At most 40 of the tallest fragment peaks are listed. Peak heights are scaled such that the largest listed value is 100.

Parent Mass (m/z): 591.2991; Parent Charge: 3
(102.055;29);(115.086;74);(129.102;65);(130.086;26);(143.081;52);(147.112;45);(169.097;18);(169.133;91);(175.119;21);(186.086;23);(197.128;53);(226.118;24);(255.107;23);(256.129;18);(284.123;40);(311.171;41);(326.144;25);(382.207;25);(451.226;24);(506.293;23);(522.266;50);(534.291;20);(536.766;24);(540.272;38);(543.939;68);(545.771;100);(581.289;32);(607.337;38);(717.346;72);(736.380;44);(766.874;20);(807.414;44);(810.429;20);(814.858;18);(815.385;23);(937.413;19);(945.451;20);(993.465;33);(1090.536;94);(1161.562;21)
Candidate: AAPVNASAPGEAETSSGKK
Chance of being right: 0.99
Modified residues: none
Molecular formula: C73H122N22O29
Calculated mass: 1770.8748 Da
Precursor error: +0.4 ppm
Bond coverage: 11 of 18
Protein: DNL-type domain-containing protein (AXG93_961s1110, A0A176VRV1)
Protein positions: 70-88
Order not shown by the fragments: N5-S7, G10-E11, S15-K18
Peaks accounted for: immonium E = 102.055 | a2 = 115.086 | y1-H2O = 129.102 | y1-NH3 = 130.086 | b2 = 143.081 | y1 = 147.112 | int. AP = 169.097 | int. PV-CO = 169.133 | int. NA = 186.086 | int. PV = 197.128 | int. APG = 226.118 | int. SAP = 256.129 | int. PGE = 284.123 | int. PVN = 311.171 | int. APVN = 382.207 | y5 = 506.293 | y11-H2O²⁺ = 536.766 | int. PVNASA = 540.272 | y17³⁺ = 543.939 | y11²⁺ = 545.771 | y12²⁺ = 581.289 | y6 = 607.337 | y15²⁺ = 717.346 | y7 = 736.380 | y16²⁺ = 766.874 | y8 = 807.414 | y10 = 993.465 | y11 = 1090.536 | y12 = 1161.562

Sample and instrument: The biological material was derived from Marchantia polymorpha. Sample details: run type: fraction series; material: thallus with rhizoids; pooled conditions: Tak-1, Tak-2, Mpfer-1, Mpmri-1; extract: strong cation exchange fractionation; fraction: SCX fraction 5. The proteins underwent trypsin digestion. How were the spectra acquired? On Q Exactive Plus, using HCD.